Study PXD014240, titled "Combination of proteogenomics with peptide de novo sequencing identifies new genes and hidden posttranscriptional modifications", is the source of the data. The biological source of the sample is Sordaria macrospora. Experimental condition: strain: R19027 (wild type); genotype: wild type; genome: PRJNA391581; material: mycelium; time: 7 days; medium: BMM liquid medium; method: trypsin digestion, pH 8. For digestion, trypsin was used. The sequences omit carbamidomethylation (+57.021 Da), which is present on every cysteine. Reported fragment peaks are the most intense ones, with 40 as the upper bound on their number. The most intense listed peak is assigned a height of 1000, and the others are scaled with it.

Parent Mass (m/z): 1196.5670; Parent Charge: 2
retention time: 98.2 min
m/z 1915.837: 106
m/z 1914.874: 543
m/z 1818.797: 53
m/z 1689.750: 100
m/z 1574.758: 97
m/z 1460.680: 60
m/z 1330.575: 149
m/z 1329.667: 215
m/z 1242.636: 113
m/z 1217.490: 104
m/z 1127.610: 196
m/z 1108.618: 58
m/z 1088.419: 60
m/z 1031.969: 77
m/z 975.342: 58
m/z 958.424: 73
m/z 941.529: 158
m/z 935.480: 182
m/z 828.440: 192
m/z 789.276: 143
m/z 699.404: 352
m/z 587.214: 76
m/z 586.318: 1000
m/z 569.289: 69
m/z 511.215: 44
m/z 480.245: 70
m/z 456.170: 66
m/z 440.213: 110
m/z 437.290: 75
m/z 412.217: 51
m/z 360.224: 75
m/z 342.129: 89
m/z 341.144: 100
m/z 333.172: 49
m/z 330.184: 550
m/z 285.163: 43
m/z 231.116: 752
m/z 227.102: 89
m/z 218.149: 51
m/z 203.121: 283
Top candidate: MVVFPEDNMSDWLELPENVK [very high]
Modified residues: none
Elemental formula: C107H162N24O34S2
Precursor mass error: +2.8 ppm
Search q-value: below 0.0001
Protein's organism: Sordaria macrospora
Measured neutral mass: 2391.119 Da
Order taken from the database: M1-V2, P16-E17, N18-K20
Explained peaks:
m/z 1915.837: 106 <y16+>
m/z 1914.874: 543 <?>
m/z 1818.797: 53 <y15+>
m/z 1689.750: 100 <y14+>
m/z 1574.758: 97 <y13+>
m/z 1460.680: 60 <y12+>
m/z 1330.575: 149 <?>
m/z 1329.667: 215 <y11+>
m/z 1242.636: 113 <y10+>
m/z 1217.490: 104 <?>
m/z 1127.610: 196 <y9+>
m/z 1108.618: 58 <?>
m/z 1088.419: 60 <?>
m/z 1031.969: 77 <y17++>
m/z 975.342: 58 <?>
m/z 958.424: 73 <y16++>
m/z 941.529: 158 <y8+>
m/z 935.480: 182 <?>
m/z 828.440: 192 <y7+>
m/z 789.276: 143 <?>
m/z 699.404: 352 <y6+>
m/z 587.214: 76 <internal PEDNM>
m/z 586.318: 1000 <y5+>
m/z 569.289: 69 <y5-NH3+>
m/z 511.215: 44 <?>
m/z 480.245: 70 <?>
m/z 456.170: 66 <internal PEDN>
m/z 440.213: 110 <internal PENV>
m/z 437.290: 75 <?>
m/z 412.217: 51 <?>
m/z 360.224: 75 <y3+>
m/z 342.129: 89 <internal PED>
m/z 341.144: 100 <internal PEN>
m/z 333.172: 49 <?>
m/z 330.184: 550 <b3+>
m/z 285.163: 43 <?>
m/z 231.116: 752 <b2+>
m/z 227.102: 89 <internal PE>
m/z 218.149: 51 <?>
m/z 203.121: 283 <a2+>